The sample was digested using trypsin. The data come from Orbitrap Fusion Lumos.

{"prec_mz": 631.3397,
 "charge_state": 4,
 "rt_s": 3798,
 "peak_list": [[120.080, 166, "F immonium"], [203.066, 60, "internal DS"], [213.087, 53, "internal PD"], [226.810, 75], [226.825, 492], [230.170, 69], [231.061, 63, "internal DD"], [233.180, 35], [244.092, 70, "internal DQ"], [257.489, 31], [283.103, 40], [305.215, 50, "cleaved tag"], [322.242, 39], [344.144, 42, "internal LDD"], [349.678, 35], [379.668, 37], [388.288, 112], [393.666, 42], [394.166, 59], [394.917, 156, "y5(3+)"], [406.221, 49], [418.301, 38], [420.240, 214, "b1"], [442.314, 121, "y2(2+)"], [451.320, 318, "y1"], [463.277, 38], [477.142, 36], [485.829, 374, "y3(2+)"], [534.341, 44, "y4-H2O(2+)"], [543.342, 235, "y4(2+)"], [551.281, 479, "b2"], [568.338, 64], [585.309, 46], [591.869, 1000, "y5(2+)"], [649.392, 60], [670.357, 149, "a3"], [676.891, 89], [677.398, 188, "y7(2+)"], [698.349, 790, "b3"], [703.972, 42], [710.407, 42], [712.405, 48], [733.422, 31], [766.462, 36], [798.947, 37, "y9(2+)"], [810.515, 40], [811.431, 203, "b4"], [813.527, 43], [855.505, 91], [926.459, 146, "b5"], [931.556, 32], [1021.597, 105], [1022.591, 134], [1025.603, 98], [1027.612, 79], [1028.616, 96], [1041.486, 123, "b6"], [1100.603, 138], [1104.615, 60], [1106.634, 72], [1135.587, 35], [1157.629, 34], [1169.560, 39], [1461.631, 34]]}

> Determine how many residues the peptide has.
Its length is 14 residues.

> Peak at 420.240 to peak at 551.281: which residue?
Delta = 131.041; match: methionine (M) (residue mass 131.040).

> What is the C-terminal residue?
It is lysine (K).

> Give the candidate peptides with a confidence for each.
[+304.2071]-DMFLDDQGNPDSK[+304.2071]K[+304.2071] - secure, 99%